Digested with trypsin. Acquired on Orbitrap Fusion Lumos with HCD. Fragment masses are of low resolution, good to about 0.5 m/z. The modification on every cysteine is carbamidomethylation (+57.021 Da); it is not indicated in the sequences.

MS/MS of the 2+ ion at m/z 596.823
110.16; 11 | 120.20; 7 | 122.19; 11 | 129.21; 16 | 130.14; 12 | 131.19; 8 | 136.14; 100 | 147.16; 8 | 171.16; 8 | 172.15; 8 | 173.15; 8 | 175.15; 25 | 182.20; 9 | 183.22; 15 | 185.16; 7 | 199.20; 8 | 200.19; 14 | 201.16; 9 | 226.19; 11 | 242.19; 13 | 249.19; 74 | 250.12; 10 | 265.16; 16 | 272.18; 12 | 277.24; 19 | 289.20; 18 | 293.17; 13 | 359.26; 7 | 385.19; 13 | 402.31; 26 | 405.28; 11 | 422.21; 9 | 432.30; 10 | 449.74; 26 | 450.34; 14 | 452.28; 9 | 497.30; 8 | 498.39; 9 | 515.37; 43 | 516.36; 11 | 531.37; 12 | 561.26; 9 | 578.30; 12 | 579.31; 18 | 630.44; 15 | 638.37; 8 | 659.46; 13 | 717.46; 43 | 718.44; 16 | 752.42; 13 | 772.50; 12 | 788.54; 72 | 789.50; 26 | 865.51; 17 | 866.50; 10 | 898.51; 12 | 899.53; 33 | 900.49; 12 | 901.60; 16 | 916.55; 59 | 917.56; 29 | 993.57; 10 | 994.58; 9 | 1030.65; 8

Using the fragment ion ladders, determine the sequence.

The 2+ precursor at m/z 596.823 corresponds to a neutral mass of 1191.631 Da.

y-ion series, C-terminus onward, starting at 19.018 (water plus a proton):
y1 175.15: +156.13 = R
y2 289.20: +114.05 = N
y3 402.31: +113.11 = L/I
y4 515.37: +113.06 = L/I
y5 630.44: +115.07 = D
y6 717.46: +87.02 = S
y7 788.54: +71.08 = A
y8 916.55: +128.01 = K/Q
From the last y ion to the whole peptide (MH+): 276.09 = tentatively E + F, or E + M(+15.99), or L/I + Y, order unknown

b ions, from the N-terminus, starting at a proton (1.007):
b2 277.24: +276.23 = tentatively E + F, or E + M(+15.99), or L/I + Y, order unknown
b3 405.28: +128.04 = K/Q

Reading, N- to C-terminus: [gap 276.23](K/Q)ASDLLNR (unresolved stretches are given as masses). Leu and Ile weigh the same, so both are written L.

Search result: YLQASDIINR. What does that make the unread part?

276.23 Da is YL, whose residues add up to 276.147.
Total: 1191.625 Da calculated, 1191.631 Da from the precursor.

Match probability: 0.99
Fragment assignments: 175.15 [y1], 249.19 [a2], 272.18 [y2-NH3], 277.24 [b2], 289.20 [y2], 359.26 [y6^2+], 402.31 [y3], 405.28 [b3], 497.30 [y4-H2O], 498.39 [y4-NH3], 515.37 [y4], 516.36 [y4 iso1], 630.44 [y5], 717.46 [y6], 718.44 [y6 iso1], 788.54 [y7], 789.50 [y7 iso1], 898.51 [y8-H2O], 899.53 [y8-NH3], 900.49 [y8-NH3 iso1], 916.55 [y8], 917.56 [y8 iso1]